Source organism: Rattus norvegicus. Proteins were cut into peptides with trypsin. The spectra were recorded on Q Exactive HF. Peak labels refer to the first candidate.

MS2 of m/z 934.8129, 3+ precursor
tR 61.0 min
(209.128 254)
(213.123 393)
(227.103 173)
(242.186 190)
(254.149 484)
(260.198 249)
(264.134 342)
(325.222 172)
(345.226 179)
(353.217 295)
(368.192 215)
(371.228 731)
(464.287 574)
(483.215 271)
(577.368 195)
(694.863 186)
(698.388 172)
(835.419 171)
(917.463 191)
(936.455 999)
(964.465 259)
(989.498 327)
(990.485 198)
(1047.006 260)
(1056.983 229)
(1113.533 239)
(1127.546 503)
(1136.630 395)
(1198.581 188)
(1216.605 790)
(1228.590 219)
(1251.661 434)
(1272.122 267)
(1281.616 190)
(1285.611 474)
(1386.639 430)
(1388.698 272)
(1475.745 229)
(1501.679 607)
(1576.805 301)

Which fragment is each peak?
y2 (260.198) | y4 (464.287) | y5 (577.368) | y11 (1136.630) | y12 (1251.661) | y13 (1388.698) | y13++ (694.863) | y14 (1475.745) | y15 (1576.805) | y18++ (917.463) | y20++ (989.498) | y21++ (1047.006) | y24++ (1216.605) | b2 (242.186) | b3 (371.228) | b11 (1127.546) | b21++ (1056.983) | b22++ (1113.533) | b24++ (1198.581) | b25++ (1272.122) | b3-H2O (353.217) | int(EP) (227.103)

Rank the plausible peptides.
KIEPELDGSSAVTSHDSSTNGLIGFIK (confidence 0.99)

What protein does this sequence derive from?
Glucose-6-phosphate isomerase (Gpi, Q6P6V0), residues 524 to 550.

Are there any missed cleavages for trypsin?
1, C-terminal to K1.